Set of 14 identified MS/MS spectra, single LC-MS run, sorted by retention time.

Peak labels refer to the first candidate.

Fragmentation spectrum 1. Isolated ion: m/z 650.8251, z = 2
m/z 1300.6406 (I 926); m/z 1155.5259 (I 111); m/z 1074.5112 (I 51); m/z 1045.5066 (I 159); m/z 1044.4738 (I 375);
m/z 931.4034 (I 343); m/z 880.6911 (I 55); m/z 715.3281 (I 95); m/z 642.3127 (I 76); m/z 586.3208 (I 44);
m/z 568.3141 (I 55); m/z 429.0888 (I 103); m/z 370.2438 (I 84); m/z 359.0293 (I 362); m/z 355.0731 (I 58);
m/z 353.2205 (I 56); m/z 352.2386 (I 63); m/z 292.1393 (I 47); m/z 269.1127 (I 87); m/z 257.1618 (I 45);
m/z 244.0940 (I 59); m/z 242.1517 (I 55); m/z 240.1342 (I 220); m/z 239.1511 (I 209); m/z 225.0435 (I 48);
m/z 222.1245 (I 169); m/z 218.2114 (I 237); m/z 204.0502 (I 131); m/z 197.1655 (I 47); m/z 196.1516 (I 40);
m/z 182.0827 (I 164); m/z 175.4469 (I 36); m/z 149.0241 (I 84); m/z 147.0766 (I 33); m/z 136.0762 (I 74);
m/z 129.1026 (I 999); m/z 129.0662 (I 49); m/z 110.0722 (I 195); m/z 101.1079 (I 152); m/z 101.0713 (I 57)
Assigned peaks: 101.0713 Imm-Q, 101.1079 a1, 136.0762 Imm-Y, 182.0827 y1, 239.1511 b2-H2O, 240.1342 b2-NH3, 257.1618 b2, 269.1127 y2, 352.2386 b3-H2O, 353.2205 b3-NH3, 370.2438 b3, 568.3141 b5-H2O, 586.3208 b5, 642.3127 p-NH3^2, 715.3281 y7, 931.4034 y9, 1044.4738 y10, 1155.5259 y11-NH3, 1300.6406 p
Ranking:
* KQLSEGKSSSSY - probable
Molecular formula: C54H89N15O22
Precursor error: +3.8 ppm
Backbone bonds with an ion: 5 of 11
From protein: Gem-associated protein 5 (GEMIN5, Q8TEQ6)
Protein positions: 1134-1145

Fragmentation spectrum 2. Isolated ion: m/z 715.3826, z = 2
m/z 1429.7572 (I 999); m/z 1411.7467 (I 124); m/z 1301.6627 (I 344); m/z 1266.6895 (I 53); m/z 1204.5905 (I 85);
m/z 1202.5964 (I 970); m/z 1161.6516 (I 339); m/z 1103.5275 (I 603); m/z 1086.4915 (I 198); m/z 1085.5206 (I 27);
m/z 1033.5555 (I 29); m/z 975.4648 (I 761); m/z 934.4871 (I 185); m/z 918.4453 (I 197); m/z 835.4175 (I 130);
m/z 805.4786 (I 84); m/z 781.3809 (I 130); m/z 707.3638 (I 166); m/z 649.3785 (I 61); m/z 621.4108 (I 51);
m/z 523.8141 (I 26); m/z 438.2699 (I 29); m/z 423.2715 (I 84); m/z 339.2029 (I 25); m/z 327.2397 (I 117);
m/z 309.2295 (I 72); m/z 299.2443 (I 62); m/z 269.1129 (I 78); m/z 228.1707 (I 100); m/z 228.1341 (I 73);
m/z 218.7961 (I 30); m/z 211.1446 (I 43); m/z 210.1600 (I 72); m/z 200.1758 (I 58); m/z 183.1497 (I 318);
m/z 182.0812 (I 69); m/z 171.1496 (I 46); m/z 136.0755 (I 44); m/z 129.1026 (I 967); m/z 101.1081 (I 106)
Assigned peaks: 101.1081 a1, 136.0755 Imm-Y, 182.0812 y1, 200.1758 a2, 210.1600 b2-H2O, 211.1446 b2-NH3, 228.1341 internal VQ, 228.1707 b2, 269.1129 y2, 299.2443 a3, 309.2295 b3-H2O, 327.2397 b3, 438.2699 b4-NH3, 523.8141 b9^2, 649.3785 b6, 781.3809 y6, 805.4786 b7, 918.4453 y7, 975.4648 y8, 1085.5206 y9-H2O, 1086.4915 y9-NH3, 1103.5275 y9, 1161.6516 b10, 1202.5964 y10, 1301.6627 y11, 1429.7572 p
Ranking:
* KVVQGHRQLDSY - confident
Molecular formula: C62H100N20O19
Precursor error: +2.3 ppm
Backbone bonds with an ion: 10 of 11
From protein: Ubiquitin-like modifier-activating enzyme 1 (UBA1, P22314)
Protein positions: 911-922

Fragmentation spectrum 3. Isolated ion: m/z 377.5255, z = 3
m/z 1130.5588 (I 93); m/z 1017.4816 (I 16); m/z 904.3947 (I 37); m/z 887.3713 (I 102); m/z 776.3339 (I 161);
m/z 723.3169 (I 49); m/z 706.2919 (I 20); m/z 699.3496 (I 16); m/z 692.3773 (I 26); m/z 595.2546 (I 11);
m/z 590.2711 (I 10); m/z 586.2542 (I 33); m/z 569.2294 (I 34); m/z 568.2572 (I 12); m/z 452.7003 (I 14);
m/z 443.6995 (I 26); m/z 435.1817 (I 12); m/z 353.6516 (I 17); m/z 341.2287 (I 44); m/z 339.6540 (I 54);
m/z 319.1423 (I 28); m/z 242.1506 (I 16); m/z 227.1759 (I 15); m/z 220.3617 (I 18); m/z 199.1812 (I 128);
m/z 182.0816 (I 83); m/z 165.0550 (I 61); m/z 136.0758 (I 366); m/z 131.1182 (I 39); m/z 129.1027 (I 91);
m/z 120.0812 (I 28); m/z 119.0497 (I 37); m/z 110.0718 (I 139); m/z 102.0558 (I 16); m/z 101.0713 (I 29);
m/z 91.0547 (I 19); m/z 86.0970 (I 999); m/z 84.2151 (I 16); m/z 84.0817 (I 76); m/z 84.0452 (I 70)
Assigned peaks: 84.0452 Imm-E-H2O, 86.0970 Imm-L/I, 101.0713 Imm-Q, 102.0558 Imm-E, 110.0718 Imm-H, 136.0758 Imm-Y, 182.0816 y1, 199.1812 a2, 227.1759 b2, 242.1506 internal IQ, 319.1423 y2, 443.6995 y7-H2O^2, 452.7003 y7^2, 590.2711 y4, 776.3339 y6, 887.3713 y7-NH3, 904.3947 y7, 1017.4816 y8, 1130.5588 p
Ranking:
* IIQGERDHY - confident
Molecular formula: C49H75N15O16
Precursor error: +2.7 ppm
Backbone bonds with an ion: 6 of 8
From protein: Complement decay-accelerating factor (CD55, P08174)
Protein positions: 235-243

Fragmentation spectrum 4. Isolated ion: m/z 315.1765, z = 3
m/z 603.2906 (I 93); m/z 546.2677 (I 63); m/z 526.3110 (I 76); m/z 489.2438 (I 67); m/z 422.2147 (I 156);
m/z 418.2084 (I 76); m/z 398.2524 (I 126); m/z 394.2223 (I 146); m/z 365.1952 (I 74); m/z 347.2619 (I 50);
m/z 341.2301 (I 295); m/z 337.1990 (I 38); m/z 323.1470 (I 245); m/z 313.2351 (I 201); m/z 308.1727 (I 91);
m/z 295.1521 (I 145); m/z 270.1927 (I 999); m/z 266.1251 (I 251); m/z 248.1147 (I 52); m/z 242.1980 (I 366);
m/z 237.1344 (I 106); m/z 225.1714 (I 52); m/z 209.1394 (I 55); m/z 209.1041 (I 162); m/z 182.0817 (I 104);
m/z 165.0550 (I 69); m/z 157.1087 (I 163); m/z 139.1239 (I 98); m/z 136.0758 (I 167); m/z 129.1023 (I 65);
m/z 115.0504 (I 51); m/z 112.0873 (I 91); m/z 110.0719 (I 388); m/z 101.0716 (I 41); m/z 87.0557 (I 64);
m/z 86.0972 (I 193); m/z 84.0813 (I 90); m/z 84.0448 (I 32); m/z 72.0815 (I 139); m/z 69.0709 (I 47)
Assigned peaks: 72.0815 Imm-V, 86.0972 Imm-L/I, 87.0557 internal GG-CO, 110.0719 Imm-H, 112.0873 Imm-R-NH3, 115.0504 internal GG, 136.0758 Imm-Y, 182.0817 y1, 209.1041 internal AH, 209.1394 internal HV-CO, 237.1344 internal HV, 242.1980 a2, 266.1251 internal GAH, 270.1927 b2, 308.1727 internal AHV, 313.2351 a3, 323.1470 internal GGAH, 341.2301 b3, 365.1952 internal GAHV, 398.2524 b4, 418.2084 y3, 489.2438 y4, 526.3110 b6, 546.2677 y5, 603.2906 y6
Ranking:
* RLAGGAHVY - confident
Molecular formula: C42H66N14O11
Precursor error: +4.4 ppm
Backbone bonds with an ion: 6 of 8
From protein: Adhesion G protein-coupled receptor A3 (ADGRA3, Q8IWK6)
Protein positions: 525-533

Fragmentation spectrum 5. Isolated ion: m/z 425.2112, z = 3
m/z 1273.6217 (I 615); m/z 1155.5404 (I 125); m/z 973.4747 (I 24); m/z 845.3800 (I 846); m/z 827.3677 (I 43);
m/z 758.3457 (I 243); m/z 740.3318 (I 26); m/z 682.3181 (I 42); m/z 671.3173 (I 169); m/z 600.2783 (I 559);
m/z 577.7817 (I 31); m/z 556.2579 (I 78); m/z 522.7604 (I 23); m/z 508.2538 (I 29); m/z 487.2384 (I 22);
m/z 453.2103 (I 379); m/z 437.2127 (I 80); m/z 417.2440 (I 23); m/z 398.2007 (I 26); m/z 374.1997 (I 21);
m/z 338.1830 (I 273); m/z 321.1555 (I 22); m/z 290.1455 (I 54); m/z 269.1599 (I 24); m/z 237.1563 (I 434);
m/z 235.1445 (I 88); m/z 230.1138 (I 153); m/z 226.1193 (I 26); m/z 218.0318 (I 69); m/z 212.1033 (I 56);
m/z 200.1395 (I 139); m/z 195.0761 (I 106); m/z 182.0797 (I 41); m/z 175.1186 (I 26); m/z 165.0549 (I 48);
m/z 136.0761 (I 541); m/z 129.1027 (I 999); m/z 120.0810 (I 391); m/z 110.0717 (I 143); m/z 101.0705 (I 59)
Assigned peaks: 101.0705 Imm-Q, 120.0810 Imm-F, 136.0761 Imm-Y, 182.0797 y1, 200.1395 internal AK, 212.1033 b2-H2O, 230.1138 b2, 321.1555 y2-NH3, 338.1830 y2, 453.2103 y3, 487.2384 y8^2, 522.7604 y9^2, 577.7817 y10-H2O^2, 600.2783 y4, 671.3173 y5, 740.3318 y6-H2O, 758.3457 y6, 827.3677 y7-H2O, 845.3800 y7, 973.4747 y8, 1155.5404 y10-NH3, 1273.6217 p
Ranking:
* TQAKSSAFDRY - confident
Molecular formula: C55H84N16O19
Precursor error: +1.5 ppm
Backbone bonds with an ion: 9 of 10
From protein: Conserved oligomeric Golgi complex subunit 1 (COG1, Q8WTW3)
Protein positions: 550-560

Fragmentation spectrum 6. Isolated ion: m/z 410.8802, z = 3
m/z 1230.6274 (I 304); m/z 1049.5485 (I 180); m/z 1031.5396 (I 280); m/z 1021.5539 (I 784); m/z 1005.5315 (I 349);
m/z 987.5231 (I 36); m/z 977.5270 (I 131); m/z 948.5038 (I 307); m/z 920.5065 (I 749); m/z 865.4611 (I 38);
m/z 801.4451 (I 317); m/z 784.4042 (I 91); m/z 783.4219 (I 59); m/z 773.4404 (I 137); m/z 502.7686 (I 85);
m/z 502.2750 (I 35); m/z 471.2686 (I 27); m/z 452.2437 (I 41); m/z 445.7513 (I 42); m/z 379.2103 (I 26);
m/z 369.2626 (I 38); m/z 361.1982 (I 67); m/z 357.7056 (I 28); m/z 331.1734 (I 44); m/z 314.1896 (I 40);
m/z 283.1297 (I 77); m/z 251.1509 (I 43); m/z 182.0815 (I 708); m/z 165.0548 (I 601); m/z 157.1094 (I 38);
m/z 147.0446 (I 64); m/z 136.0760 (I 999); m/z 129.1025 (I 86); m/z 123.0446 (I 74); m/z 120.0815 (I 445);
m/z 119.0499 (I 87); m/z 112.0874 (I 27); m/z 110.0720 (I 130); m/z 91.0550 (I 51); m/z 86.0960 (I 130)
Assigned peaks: 86.0960 Imm-L/I, 112.0874 Imm-R-NH3, 120.0815 Imm-F, 136.0760 Imm-Y, 182.0815 y1, 283.1297 y2, 314.1896 b5^2, 331.1734 internal RSS, 357.7056 b6^2, 471.2686 b4, 783.4219 b7-H2O, 784.4042 b7-NH3, 920.5065 a8, 948.5038 b8, 1021.5539 a9, 1031.5396 b9-H2O, 1049.5485 b9, 1230.6274 p
Ranking:
* RSLNRSSFTY - confident
Molecular formula: C53H83N17O17
Precursor error: +2.8 ppm
Backbone bonds with an ion: 5 of 9
From protein: Plexin-A3 (PLXNA3, P51805)
Protein positions: 1112-1121

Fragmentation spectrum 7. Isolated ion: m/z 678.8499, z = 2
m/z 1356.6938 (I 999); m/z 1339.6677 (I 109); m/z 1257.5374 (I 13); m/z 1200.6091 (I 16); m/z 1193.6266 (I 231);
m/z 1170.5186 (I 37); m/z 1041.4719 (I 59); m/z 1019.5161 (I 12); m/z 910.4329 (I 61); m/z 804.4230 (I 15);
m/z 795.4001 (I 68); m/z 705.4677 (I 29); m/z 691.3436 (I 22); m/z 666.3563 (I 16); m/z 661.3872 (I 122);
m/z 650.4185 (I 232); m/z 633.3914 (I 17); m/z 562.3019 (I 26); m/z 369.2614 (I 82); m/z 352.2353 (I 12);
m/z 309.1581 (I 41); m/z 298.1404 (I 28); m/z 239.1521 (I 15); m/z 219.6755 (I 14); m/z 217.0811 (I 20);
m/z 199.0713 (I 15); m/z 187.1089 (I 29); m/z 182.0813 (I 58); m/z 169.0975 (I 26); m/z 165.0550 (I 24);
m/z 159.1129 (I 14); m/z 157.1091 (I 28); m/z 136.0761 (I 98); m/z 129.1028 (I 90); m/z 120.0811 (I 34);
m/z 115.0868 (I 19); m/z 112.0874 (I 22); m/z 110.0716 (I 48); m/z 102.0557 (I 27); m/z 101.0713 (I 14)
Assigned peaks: 101.0713 Imm-Q, 102.0557 Imm-E, 112.0874 Imm-R-NH3, 136.0761 Imm-Y, 182.0813 y1, 562.3019 b4, 666.3563 y5, 691.3436 b5, 795.4001 y6, 804.4230 b6, 1019.5161 b8, 1200.6091 y9, 1356.6938 p
Ranking:
* RYLEELSQRY - probable
Molecular formula: C60H93N17O19
Precursor error: +1.4 ppm
Backbone bonds with an ion: 6 of 9
From protein: SUN domain-containing ossification factor (SUCO, Q9UBS9)
Protein positions: 934-943

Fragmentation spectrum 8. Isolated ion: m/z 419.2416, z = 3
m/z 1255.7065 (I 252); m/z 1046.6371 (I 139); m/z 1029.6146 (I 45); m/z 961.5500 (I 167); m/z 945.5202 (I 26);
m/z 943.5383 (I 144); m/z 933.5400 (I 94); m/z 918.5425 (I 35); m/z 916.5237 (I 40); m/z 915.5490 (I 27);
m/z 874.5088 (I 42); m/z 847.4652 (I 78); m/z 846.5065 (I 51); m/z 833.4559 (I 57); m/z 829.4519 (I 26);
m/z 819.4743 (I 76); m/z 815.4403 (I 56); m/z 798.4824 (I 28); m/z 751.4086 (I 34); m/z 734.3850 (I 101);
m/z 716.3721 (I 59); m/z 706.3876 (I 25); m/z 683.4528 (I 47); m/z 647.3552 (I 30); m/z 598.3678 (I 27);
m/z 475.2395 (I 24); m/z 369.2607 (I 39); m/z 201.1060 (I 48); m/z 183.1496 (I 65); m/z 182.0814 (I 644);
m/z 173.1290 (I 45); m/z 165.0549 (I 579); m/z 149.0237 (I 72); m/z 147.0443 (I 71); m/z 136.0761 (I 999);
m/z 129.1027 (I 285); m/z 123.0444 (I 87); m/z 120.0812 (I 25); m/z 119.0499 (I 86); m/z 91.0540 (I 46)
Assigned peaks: 136.0761 Imm-Y, 182.0814 y1, 598.3678 b5, 874.5088 b7, 943.5383 b8-H2O, 961.5500 b8, 1255.7065 p
Ranking:
* KVVDRIYSLY - probable
Molecular formula: C59H94N14O16
Precursor error: +4.6 ppm
Backbone bonds with an ion: 4 of 9
From protein: Abnormal spindle-like microcephaly-associated protein (ASPM, Q8IZT6)
Protein positions: 3394-3403

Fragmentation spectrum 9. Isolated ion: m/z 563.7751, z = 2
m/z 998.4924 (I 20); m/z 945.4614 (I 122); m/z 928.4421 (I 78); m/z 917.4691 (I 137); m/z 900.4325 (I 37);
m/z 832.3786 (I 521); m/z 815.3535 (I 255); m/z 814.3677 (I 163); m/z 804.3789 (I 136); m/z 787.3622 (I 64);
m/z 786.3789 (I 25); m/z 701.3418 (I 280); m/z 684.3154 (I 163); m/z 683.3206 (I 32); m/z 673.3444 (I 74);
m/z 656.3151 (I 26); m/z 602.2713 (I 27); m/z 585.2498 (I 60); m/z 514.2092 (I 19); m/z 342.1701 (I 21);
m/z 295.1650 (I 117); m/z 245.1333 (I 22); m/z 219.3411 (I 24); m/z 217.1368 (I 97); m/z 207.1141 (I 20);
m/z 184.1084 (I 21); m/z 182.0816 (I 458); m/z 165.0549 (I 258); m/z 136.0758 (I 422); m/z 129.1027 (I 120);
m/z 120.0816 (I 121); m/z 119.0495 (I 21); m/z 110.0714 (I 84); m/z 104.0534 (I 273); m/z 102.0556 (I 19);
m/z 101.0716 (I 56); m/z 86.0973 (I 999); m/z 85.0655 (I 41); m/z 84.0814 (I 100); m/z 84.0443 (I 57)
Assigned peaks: 84.0443 Imm-Q-NH3, 86.0973 Imm-L/I, 101.0716 a1, 104.0534 Imm-M, 136.0758 Imm-Y, 182.0816 y1, 217.1368 internal ML-CO, 245.1333 internal ML, 295.1650 y2, 342.1701 b6-H2O^2, 514.2092 b4-NH3, 585.2498 b5-NH3, 602.2713 b5, 673.3444 a6, 683.3206 b6-H2O, 684.3154 b6-NH3, 701.3418 b6, 814.3677 b7-H2O, 815.3535 b7-NH3, 832.3786 b7, 917.4691 a8, 928.4421 b8-NH3, 945.4614 b8, 998.4924 y8
Ranking:
* QMDRAVMLY - confident
Molecular formula: C48H79N13O14S2
Precursor error: +4.0 ppm
Backbone bonds with an ion: 5 of 8
From protein: Intraflagellar transport protein 140 homolog (IFT140, Q96RY7)
Protein positions: 1080-1088

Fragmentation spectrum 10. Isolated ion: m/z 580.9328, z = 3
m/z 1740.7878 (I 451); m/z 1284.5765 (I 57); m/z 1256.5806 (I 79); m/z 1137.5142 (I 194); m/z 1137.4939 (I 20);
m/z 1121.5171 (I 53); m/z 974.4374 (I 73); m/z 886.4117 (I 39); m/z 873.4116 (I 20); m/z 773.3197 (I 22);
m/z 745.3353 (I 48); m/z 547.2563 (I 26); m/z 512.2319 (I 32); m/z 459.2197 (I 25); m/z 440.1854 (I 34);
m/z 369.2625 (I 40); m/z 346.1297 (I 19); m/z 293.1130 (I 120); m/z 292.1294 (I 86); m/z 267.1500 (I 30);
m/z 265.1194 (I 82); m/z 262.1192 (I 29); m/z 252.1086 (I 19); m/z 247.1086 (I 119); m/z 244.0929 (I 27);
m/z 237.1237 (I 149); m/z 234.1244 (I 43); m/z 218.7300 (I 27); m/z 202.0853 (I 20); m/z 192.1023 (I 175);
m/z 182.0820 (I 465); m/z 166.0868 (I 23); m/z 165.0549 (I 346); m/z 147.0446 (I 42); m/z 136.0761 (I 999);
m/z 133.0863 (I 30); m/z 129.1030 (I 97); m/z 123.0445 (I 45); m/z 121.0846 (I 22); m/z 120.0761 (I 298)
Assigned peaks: 136.0761 Imm-Y, 182.0820 y1, 234.1244 internal NF-CO, 237.1237 a2, 244.0929 internal QD, 247.1086 b2-H2O, 252.1086 internal HN, 262.1192 internal NF, 265.1194 b2, 292.1294 y2-H2O, 293.1130 y2-NH3, 440.1854 y3-NH3, 512.2319 b8^2, 773.3197 b6, 886.4117 b7, 1137.5142 b9, 1256.5806 a10, 1284.5765 b10, 1740.7878 p
Ranking:
* YTQDQHLHNFFQY - confident
Molecular formula: C81H105N21O23
Precursor error: +4.2 ppm
Backbone bonds with an ion: 7 of 12
From protein: Dedicator of cytokinesis protein 9 (DOCK9, Q9BZ29)
Protein positions: 822-834

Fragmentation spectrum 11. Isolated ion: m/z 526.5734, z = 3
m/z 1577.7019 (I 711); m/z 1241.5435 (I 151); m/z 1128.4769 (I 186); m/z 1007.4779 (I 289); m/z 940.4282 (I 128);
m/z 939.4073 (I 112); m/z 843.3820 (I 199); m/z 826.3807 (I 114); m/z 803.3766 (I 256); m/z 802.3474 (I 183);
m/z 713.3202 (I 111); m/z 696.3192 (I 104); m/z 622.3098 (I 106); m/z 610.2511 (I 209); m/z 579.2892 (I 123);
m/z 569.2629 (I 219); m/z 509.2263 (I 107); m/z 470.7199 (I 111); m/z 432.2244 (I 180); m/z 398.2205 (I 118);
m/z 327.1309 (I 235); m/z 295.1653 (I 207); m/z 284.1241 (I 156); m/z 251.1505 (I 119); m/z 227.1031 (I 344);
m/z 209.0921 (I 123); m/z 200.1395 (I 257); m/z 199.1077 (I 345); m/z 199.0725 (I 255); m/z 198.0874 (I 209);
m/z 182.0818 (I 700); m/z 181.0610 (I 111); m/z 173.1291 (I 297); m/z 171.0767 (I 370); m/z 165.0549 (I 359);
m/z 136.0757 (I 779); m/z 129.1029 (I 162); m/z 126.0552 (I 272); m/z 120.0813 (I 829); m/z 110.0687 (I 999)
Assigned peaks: 110.0687 Imm-H, 120.0813 Imm-F, 136.0757 Imm-Y, 182.0818 y1, 198.0874 b2-H2O, 199.0725 b2-NH3, 199.1077 internal EP-CO, 209.0921 internal EP-H2O, 227.1031 internal EP, 251.1505 internal HL, 284.1241 internal PEG, 295.1653 y2, 327.1309 b3-H2O, 398.2205 internal FHL, 432.2244 y3, 509.2263 internal SHFH, 579.2892 y4, 610.2511 b6-H2O, 803.3766 y6, 1007.4779 y8, 1128.4769 b10-H2O, 1577.7019 p
Ranking:
* QSEPEGFSHFHLY - confident
Molecular formula: C73H96N18O22
Precursor error: +2.4 ppm
Backbone bonds with an ion: 6 of 12
From protein: TBC1 domain family member 22B (TBC1D22B, Q9NU19)
Protein positions: 431-443

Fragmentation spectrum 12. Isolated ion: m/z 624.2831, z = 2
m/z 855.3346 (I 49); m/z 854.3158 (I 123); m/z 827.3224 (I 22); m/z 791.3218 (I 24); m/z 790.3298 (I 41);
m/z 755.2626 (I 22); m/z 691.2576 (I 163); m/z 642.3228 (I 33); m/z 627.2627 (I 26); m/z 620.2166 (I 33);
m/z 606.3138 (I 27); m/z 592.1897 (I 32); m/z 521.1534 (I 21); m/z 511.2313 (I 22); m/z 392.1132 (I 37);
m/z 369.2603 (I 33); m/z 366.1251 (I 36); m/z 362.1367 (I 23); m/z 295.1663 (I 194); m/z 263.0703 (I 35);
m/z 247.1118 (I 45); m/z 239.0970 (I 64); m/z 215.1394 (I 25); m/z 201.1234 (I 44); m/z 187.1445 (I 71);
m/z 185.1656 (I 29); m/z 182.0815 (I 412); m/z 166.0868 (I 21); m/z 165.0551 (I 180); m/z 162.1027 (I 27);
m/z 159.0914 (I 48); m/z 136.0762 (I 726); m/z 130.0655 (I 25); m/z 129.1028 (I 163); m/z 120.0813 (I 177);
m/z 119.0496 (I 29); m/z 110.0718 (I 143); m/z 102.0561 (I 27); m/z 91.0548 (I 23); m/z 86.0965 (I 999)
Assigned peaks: 86.0965 Imm-L/I, 102.0561 Imm-E, 136.0762 Imm-Y, 182.0815 y1, 247.1118 b2, 263.0703 internal M[Oxidation]D, 295.1663 y2, 362.1367 b3, 392.1132 internal M[Oxidation]DE, 521.1534 internal M[Oxidation]DEE, 620.2166 b5, 627.2627 b6-CH4SO, 691.2576 b6, 854.3158 b7
Ranking:
* VM[Oxidation]DEEAYVLY - confident
Molecular formula: C56H82N10O20S
Precursor error: +7.1 ppm
Backbone bonds with an ion: 7 of 9
From protein: Glutamate-rich WD repeat-containing protein 1 (GRWD1, Q9BQ67)
Protein positions: 48-57

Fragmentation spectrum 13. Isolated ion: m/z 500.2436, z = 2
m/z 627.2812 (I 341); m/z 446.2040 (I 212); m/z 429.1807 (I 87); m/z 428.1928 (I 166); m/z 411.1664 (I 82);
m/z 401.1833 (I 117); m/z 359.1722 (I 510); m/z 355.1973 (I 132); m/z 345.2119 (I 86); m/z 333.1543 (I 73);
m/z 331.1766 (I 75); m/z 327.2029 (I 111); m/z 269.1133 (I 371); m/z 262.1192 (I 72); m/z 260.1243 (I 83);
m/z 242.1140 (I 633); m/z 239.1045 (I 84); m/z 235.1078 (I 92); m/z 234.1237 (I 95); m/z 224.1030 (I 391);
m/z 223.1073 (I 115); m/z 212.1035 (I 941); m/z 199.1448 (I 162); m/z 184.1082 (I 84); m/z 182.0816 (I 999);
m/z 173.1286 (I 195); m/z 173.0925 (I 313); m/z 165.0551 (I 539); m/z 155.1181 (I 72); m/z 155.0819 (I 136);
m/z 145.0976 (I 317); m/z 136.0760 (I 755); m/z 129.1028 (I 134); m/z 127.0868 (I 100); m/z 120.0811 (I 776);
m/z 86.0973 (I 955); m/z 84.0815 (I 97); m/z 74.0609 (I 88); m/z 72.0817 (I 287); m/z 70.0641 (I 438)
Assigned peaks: 70.0641 Imm-P, 74.0609 Imm-T, 86.0973 Imm-L/I, 120.0811 Imm-F, 136.0760 Imm-Y, 145.0976 a2, 155.0819 b2-H2O, 173.0925 b2, 182.0816 y1, 184.1082 internal PN-CO, 212.1035 internal PN, 234.1237 internal NF-CO, 235.1078 internal FS, 242.1140 b3-H2O, 260.1243 b3, 262.1192 internal NF, 269.1133 y2, 355.1973 b4-H2O, 359.1722 internal PNF, 446.2040 internal PNFS, 627.2812 y5
Ranking:
* ATSIPNFSY - confident
Molecular formula: C46H66N10O15
Precursor error: +1.7 ppm
Backbone bonds with an ion: 5 of 8
From protein: Polyadenylate-binding protein-interacting protein 1 (PAIP1, Q9H074)
Protein positions: 208-216

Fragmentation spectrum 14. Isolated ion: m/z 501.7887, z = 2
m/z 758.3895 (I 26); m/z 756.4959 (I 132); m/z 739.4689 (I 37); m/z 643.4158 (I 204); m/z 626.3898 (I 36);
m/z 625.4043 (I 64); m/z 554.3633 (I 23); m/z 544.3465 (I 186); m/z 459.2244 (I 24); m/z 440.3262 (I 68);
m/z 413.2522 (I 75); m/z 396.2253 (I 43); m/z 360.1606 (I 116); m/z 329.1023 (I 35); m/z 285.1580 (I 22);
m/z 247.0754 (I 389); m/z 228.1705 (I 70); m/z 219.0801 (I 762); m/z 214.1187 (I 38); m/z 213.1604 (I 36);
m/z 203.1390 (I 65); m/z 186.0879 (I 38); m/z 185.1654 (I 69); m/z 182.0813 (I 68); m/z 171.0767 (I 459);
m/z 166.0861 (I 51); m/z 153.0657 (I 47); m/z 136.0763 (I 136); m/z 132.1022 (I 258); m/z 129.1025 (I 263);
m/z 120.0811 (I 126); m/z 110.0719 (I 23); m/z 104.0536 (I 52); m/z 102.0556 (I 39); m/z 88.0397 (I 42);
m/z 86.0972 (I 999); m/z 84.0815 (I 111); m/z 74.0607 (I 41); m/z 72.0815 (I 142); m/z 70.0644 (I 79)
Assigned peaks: 72.0815 Imm-V, 84.0815 Imm-K-NH3, 86.0972 Imm-L/I, 88.0397 a1, 104.0536 Imm-M, 132.1022 y1, 185.1654 internal LV-CO, 186.0879 internal NA, 203.1390 y2, 213.1604 internal LV, 214.1187 internal VN, 219.0801 a2, 228.1705 internal VK, 247.0754 b2, 285.1580 b5-H2O^2, 360.1606 b3, 413.2522 internal KVNA, 440.3262 internal LVKV, 459.2244 b4, 544.3465 y5, 626.3898 y6-NH3, 643.4158 y6, 739.4689 y7-NH3, 756.4959 y7
Ranking:
* DMLVKVNAL - confident
Molecular formula: C44H79N11O13S
Precursor error: +4.9 ppm
Backbone bonds with an ion: 5 of 8
From protein: Caspase-2 (CASP2, P42575)
Protein positions: 405-413

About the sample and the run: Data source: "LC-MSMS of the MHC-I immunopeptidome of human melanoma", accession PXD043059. The sample under study is from Homo sapiens. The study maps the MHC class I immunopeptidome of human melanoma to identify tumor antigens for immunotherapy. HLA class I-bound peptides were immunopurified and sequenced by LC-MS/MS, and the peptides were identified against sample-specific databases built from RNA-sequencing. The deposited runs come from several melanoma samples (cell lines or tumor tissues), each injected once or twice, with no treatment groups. Sample details: extract: MHC class I immunoprecipitated peptides. The workflow contained no protease digestion step. Spectra from orbitrap.